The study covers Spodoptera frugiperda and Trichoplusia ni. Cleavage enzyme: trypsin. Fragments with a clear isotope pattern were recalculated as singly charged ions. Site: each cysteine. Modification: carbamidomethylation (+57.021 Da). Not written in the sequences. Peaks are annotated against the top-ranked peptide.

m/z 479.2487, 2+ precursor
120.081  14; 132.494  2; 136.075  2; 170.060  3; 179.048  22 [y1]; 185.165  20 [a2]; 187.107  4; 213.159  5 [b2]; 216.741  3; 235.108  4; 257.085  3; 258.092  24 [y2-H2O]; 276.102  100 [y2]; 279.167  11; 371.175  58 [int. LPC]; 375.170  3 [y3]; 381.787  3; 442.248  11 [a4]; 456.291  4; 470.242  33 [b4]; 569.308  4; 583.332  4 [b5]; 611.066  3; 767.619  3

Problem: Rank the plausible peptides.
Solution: VLPCLVPC, 99%

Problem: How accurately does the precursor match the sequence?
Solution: The error is +0.5 ppm, given a calculated m/z of 479.2484.

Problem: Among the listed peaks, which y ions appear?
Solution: y1, y2 and y3.

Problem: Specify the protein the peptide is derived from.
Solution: Tryptophan--tRNA ligase, cytoplasmic (LOC118275475, A0A9R0EPW0, Spodoptera frugiperda), residues 234 to 241; the same sequence is also encoded elsewhere (other genes: 2).

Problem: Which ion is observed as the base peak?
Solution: m/z 276.102 = y2; the last 2 residues (PC), charge 1+.